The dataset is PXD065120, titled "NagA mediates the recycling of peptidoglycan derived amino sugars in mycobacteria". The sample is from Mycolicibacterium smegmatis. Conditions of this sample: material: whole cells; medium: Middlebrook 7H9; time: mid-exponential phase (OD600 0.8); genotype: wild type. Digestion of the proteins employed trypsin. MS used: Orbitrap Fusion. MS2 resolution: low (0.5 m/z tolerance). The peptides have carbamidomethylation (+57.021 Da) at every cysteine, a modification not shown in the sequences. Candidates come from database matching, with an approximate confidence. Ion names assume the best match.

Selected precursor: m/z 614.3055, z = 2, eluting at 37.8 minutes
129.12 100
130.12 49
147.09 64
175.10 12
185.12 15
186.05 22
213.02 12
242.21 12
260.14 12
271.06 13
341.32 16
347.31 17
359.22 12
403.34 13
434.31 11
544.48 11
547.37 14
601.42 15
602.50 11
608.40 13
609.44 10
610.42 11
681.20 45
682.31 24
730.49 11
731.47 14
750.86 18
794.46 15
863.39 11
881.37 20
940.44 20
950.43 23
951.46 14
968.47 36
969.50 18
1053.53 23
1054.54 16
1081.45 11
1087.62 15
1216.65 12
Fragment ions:
147.09	y1 +K
347.31	y3 +SL
434.31	y4 +S
547.37	y5 +L
940.44	y8 +DYD
681.20	b5
341.32	b5^2
794.46	b6 +L
881.37	b7 +S
968.47	b8 +S
1081.45	b9 +L
129.12	y1-H2O
242.21	y2-H2O
271.06	b2-NH3
863.39	b7-H2O
950.43	b8-H2O
1053.53	a9
260.14	a2 or y2
682.31	b5 M+1
951.46	b8-H2O M+1
969.50	b8 M+1
Rank 1: MRDYDLSSLK (near certain)
Modified residues: none; Monoisotopic mass: 1226.5965 Da; Explained intensity: 64%; Bond coverage: 6 of 9; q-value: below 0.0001; Protein's organism: Mycolicibacterium smegmatis